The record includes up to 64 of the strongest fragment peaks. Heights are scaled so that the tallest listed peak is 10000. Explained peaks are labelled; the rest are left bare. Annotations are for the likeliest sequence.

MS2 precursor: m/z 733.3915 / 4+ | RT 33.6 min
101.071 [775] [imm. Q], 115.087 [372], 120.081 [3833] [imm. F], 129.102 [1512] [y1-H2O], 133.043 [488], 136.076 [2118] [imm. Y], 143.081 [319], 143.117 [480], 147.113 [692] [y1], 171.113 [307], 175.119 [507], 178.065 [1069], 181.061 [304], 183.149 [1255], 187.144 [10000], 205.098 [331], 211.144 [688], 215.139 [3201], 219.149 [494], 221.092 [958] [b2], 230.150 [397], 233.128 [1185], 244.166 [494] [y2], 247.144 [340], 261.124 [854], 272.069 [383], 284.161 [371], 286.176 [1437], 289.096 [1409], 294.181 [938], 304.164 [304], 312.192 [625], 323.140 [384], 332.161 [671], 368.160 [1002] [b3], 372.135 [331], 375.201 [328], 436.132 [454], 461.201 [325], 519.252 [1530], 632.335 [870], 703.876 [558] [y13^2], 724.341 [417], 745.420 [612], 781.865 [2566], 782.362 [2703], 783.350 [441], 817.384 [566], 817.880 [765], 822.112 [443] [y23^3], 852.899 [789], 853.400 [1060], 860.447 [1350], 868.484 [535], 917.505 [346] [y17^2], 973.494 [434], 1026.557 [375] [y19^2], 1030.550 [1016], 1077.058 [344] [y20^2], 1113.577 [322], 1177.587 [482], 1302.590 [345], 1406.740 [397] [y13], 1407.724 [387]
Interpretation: YGFVTPLTSMVVTKPQGETSQVAHKPK [90%]
Mods: none | Formula: C132H212N34O39S | Calculated mass: 2929.5372 Da | Precursor error: -0.1 ppm | Share of listed intensity explained: 22% | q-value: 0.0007 | Organism: Salmo salar | Observed mass: 2929.537 Da

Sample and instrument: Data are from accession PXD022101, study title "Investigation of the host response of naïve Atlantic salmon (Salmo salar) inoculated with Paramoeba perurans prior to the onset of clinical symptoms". The sample was obtained from Salmo salar. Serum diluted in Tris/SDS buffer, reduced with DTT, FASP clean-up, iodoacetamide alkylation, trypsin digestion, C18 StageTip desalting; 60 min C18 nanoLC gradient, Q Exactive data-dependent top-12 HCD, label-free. The sample was digested using trypsin. Note that the data were acquired on Q Exactive with HCD fragmentation.